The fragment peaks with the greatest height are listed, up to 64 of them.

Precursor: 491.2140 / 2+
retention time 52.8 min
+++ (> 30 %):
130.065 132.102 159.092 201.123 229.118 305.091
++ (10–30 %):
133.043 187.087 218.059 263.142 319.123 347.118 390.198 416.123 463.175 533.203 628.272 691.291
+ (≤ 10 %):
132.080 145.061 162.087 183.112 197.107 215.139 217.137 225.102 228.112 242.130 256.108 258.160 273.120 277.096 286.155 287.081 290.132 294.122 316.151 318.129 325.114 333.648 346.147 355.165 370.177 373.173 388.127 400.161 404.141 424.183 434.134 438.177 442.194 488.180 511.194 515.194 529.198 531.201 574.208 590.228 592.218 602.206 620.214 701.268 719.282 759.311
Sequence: VESGC[Carbamidomethyl]WML, 0.50 / VESGC[Carbamidomethyl]WMI, 0.50
Leucine and isoleucine cannot be told apart here.
What each peak is for the leading candidate: 132.102 [y1 +L] | 263.142 [y2 +M] | 229.118 [b2 +VE] | 316.151 [b3 +S] | 373.173 [b4 +G] | 533.203 [b5 +C[Carbamidomethyl]] | 719.282 [b6 +W] | 355.165 [b4-H2O] | 515.194 [b5-H2O] | 701.268 [b6-H2O] | 201.123 [a2] | 691.291 [a6] | 145.061 [internal SG] | 218.059 [internal GC[Carbamidomethyl]] | 287.081 [internal SGC[Carbamidomethyl]-H2O] | 290.132 [internal WM-CO] | 305.091 [internal SGC[Carbamidomethyl]] | 318.129 [internal WM] | 319.123 [internal C[Carbamidomethyl]W-CO] | 347.118 [internal C[Carbamidomethyl]W] | 404.141 [internal GC[Carbamidomethyl]W] | 434.134 [internal ESGC[Carbamidomethyl]] | 133.043 [imm C(cam)] | 159.092 [imm W]

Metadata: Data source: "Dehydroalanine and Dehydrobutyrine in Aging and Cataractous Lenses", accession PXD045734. Sample species: Homo sapiens. Recorded for this sample: material: lens fiber cells; extract: urea-insoluble fraction; lens region: inner nucleus. Digest: trypsin. Spectra from Q Exactive, fragmentation method HCD.